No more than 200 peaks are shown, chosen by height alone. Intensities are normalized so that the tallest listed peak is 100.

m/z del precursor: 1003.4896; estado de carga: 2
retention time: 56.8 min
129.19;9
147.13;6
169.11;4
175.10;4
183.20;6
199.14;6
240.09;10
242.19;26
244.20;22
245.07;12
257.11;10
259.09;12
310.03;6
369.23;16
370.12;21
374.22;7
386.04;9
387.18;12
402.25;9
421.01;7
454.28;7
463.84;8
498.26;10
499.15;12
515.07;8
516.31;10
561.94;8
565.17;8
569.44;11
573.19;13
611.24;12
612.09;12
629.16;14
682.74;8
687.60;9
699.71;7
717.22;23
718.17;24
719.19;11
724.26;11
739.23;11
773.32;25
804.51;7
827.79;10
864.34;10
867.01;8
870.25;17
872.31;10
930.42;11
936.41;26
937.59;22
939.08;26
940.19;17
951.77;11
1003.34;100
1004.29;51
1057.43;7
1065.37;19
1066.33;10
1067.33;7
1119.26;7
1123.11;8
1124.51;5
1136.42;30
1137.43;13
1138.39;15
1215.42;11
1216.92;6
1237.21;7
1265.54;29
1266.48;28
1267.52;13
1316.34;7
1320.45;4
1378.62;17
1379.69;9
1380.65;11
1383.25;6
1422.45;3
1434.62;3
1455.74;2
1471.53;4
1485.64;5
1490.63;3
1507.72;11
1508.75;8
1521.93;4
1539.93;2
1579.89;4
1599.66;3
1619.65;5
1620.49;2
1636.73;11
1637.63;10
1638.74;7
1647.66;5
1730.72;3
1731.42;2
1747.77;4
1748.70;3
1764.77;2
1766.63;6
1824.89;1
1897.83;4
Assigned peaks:
147.13	y1 +K
244.20	y2 +P
402.25	y4 +SA
516.31	y5 +N
573.19	y6 +G
773.32	y8 +SL
936.41	y9 +Y
1065.37	y10 +E
1136.42	y11 +A
1265.54	y12 +E
1378.62	y13 +L
1507.72	y14 +E
1636.73	y15 +E
1764.77	y16 +Q
242.19	b2 +IQ
370.12	b3 +Q
499.15	b4 +E
870.25	b7 +ELE
1320.45	b11
1490.63	b13 +LG
1619.65	y15-NH3
1747.77	y16-NH3
611.24	b5-NH3
724.26	b6-NH3
1066.33	y10 iso1
1137.43	y11 iso1
1266.48	y12 iso1
1379.69	y13 iso1
1508.75	y14 iso1
1620.49	y15-NH3 iso1
1637.63	y15 iso1
1748.70	y16-NH3 iso1
Best match: IQQEELEAEYSLGNSAPK
ID confidence: 0.99
Modified residues: none; Elemental formula: C86H136N22O33; Calculated monoisotopic mass: 2004.9640 Da; Intensity explained: 36%; Bond coverage: 15 of 17; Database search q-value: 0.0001; Order not fixed by the main ion series: I1-Q2, S15-A16

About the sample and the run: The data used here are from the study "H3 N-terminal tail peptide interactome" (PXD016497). Taxonomy: Xenopus laevis. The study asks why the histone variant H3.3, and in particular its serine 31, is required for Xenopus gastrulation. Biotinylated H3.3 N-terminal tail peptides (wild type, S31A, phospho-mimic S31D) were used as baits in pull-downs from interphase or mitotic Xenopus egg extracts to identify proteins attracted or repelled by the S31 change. Sample conditions: material: egg extract; extract: biotinylated H3.3 N-terminal tail peptide pull-down, streptavidin beads. Peptides were generated by digestion with trypsin. The peptide ions were fragmented by HCD; the mass spectrometer was Orbitrap Fusion. Fragments were measured at unit resolution, so match them within 0.5 m/z.